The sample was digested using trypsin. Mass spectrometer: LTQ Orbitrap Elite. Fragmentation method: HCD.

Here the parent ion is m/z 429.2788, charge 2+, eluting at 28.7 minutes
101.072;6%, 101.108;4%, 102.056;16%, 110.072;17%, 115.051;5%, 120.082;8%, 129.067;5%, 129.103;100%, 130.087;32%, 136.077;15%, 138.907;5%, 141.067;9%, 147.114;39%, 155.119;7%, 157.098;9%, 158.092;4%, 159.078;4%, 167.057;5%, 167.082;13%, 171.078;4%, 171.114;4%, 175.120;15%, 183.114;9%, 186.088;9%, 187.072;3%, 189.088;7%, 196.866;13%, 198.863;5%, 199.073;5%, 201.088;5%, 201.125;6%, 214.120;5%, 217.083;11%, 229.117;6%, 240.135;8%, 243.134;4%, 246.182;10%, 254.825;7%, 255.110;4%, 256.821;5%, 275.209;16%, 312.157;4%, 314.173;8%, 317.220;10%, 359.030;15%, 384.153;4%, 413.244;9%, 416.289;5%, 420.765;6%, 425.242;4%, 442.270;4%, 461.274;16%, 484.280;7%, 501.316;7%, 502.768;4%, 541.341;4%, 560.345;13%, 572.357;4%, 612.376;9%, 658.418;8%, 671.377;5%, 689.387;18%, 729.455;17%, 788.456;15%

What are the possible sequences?
KAEIVAVK
How sure: high
Lower-ranked matches: n/a

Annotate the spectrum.
a1 (101.108), Imm-E (102.056), y1-18 (129.103), y1-17 (130.087), y1 (147.114), b2-17 (183.114), y2 (246.182), b3-17 (312.157), internal-AEI (314.173), y3 (317.220), internal-AEIV (413.244), y4 (416.289), precursor-17^2 (420.765), b4-17 (425.242), b4 (442.270), b5 (541.341), b6 (612.376), y6 (658.418), y7 (729.455)

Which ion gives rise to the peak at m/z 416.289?
You are looking at y4 at m/z 416.289, which corresponds to the last 4 residues (VAVK), charge 1+.

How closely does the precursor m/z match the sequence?
Calculated m/z: 429.2764; error: +5.6 ppm.